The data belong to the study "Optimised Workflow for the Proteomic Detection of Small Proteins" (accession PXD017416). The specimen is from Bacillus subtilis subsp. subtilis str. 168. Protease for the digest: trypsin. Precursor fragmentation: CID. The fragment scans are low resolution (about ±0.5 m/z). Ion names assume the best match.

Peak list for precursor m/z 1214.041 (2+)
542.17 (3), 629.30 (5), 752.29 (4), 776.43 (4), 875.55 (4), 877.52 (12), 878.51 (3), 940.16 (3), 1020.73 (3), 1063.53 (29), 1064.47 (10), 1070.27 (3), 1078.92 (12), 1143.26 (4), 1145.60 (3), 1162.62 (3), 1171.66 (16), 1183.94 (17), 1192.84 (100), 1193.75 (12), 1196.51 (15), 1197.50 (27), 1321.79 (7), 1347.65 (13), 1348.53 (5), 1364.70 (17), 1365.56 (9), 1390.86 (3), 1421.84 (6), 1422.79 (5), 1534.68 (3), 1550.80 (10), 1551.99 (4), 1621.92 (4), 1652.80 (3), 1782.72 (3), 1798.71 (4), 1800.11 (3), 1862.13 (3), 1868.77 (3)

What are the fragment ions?
  542.17 y4
  629.30 y5
  776.43 y6
  875.55 y15^2
  877.52 y7 or b7
  940.16 y16^2
  1063.53 y9
  1064.47 y9 13C
  1078.92 y18^2
  1143.26 y19^2
  1145.60 b9-NH3
  1162.62 b9
  1347.65 b11-NH3
  1348.53 b11-NH3 13C
  1364.70 b11
  1365.56 b11 13C
  1550.80 y13 or b13
  1621.92 y14
  1798.71 b15
  1868.77 b16-NH3

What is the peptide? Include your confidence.
1. (carb)-VENYEQAERSDGETFSTFFK: strong

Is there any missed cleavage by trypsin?
The count is 1, after R9.

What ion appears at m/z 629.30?
The ion at m/z 629.30 is y5, corresponding to the last 5 residues (STFFK), charge 1+.

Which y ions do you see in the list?
y4, y5, y6, y9, y14, y15, y16, y18 and y19.

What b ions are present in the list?
b9, b11 and b15.